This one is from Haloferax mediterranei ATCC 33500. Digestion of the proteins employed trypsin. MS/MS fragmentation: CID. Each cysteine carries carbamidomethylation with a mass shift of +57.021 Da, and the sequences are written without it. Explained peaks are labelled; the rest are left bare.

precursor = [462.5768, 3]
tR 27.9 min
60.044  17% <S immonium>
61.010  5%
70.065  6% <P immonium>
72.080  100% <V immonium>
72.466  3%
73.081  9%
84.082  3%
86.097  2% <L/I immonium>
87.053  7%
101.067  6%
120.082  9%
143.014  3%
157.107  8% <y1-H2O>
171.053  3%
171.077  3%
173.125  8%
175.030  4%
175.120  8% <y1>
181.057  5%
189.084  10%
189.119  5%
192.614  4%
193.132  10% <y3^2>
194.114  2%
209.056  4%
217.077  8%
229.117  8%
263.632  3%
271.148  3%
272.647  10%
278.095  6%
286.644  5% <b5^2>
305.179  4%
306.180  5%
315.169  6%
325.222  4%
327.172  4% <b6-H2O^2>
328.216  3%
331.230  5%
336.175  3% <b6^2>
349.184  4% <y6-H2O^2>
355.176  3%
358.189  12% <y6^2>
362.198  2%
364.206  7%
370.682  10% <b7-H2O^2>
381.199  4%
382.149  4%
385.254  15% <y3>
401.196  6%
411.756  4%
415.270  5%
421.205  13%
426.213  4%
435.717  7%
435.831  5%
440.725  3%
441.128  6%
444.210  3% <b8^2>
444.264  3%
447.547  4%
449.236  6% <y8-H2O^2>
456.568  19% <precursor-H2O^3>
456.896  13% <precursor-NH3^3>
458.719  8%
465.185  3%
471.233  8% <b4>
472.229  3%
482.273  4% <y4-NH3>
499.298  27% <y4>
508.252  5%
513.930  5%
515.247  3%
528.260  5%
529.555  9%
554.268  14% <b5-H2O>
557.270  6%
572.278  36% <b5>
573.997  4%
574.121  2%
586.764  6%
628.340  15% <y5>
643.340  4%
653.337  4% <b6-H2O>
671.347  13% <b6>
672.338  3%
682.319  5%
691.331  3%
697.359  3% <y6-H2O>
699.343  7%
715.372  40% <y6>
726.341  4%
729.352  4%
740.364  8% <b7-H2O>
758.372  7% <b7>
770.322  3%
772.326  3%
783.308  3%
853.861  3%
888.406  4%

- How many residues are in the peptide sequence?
  The peptide has 12 residues.

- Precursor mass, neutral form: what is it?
  1384.709 Da, found by subtracting 1.00728 from the m/z and multiplying the difference by 3.

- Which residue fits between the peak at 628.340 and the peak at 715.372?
  For a gap of 87.032, the match is serine (S), with residue mass 87.032.

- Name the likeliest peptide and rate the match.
  RQADTVSENPLR, confident

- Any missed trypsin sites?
  1; cleavage was missed after R1.

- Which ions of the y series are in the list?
  y1, y3, y4, y5 and y6.

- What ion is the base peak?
  That peak, m/z 72.080, is V immonium: the immonium ion of valine.